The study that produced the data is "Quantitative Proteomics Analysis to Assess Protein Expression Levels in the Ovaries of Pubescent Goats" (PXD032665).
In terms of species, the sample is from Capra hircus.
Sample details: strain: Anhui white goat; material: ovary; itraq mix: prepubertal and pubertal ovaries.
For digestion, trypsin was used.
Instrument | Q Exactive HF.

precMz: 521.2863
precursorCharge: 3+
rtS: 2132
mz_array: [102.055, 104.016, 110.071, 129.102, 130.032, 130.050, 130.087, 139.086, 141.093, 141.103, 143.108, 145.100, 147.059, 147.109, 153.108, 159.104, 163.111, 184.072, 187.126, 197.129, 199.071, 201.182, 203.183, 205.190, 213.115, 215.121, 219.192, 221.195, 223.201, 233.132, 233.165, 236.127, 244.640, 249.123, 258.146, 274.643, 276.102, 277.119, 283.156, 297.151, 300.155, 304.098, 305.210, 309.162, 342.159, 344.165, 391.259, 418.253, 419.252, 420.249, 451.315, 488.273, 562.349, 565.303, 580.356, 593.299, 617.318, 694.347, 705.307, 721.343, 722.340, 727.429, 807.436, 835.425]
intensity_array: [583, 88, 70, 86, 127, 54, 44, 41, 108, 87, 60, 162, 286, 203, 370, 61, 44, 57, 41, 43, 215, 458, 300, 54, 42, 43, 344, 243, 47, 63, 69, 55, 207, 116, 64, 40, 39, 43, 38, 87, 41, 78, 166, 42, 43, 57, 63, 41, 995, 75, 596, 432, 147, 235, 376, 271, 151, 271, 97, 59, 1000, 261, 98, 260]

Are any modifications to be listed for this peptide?
Yes. Modification entry: an iTRAQ 8-plex tag on the N-terminus, propionamide on C2 and an iTRAQ 8-plex tag on K7.

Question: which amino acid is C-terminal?
Lysine, written K.

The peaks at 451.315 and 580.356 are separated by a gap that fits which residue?
The distance between the peaks is 129.041, which fits the residue mass of glutamate (E), 129.043.

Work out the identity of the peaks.
451.32: y1; 580.36: y2; 727.43: y3; 419.25: b1; 593.30: b2; 722.34: b3; 835.43: b4; 562.35: y2-H2O; 705.31: b3-NH3; 391.26: a1; 565.30: a2; 694.35: a3; 249.12: internal FE-CO; 277.12: internal FE; 102.06: E immonium; 305.21: cleaved tag

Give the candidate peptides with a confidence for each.
[iTRAQ8plex]-NC[Propionamide]ELFEK[iTRAQ8plex]
ID confidence: very likely

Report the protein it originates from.
Albumin (B3VHM9), residues 390 to 396; it is shared, with other genes numbering 1.

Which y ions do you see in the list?
y1, y2 and y3.

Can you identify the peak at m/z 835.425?
The ion at m/z 835.425 is b4, corresponding to the first 4 residues (NCEL), charge 1+.

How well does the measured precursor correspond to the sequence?
From the calculated m/z, 521.2883, an error of -3.9 ppm follows.